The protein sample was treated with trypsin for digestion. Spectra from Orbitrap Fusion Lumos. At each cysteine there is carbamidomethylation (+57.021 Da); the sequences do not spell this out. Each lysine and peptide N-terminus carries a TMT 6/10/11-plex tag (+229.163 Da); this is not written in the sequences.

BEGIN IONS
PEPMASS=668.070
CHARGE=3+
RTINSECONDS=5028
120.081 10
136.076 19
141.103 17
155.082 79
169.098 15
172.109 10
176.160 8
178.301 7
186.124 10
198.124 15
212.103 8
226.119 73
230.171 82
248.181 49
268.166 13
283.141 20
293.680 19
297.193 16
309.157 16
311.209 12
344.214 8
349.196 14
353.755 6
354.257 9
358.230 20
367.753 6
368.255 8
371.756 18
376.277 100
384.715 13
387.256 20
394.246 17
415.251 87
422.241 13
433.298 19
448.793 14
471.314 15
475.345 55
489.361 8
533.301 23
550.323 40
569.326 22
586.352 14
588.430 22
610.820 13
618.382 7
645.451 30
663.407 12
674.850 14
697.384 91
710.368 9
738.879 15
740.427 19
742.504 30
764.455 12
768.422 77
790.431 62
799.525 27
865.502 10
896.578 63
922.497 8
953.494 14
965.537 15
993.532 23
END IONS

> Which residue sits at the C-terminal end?
K, lysine.

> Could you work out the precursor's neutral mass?
2001.188 Da, calculated as (m/z − 1.00728) × 3.

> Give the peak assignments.
141.103 (AP-CO internal), 155.082 (PG internal), 169.098 (AP internal), 212.103 (GPG internal), 226.119 (GAP internal), 230.171 (cleaved tag), 268.166 (LPG internal), 283.141 (PGQ internal), 309.157 (PGPG internal), 344.214 (b2), 371.756 (y5++), 376.277 (y1), 387.256 (a3), 415.251 (b3), 422.241 (PGPGL internal), 448.793 (y7++), 475.345 (y2), 569.326 (b5), 588.430 (y3), 645.451 (y4), 697.384 (b6), 740.427 (a7), 742.504 (y5), 768.422 (b7), 799.525 (y6), 896.578 (y7), 922.497 (b9), 965.537 (a10), 993.532 (b10)

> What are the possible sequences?
* GGAPGQAPGALPGPGLVK - 99%

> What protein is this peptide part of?
Dynactin subunit 1 (Dctn1, O08788), residues 1071 to 1088.

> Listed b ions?
b2, b3, b5, b6, b7, b9 and b10.

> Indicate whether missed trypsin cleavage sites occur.
It has none.

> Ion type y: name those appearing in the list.
y1, y2, y3, y4, y5, y6 and y7.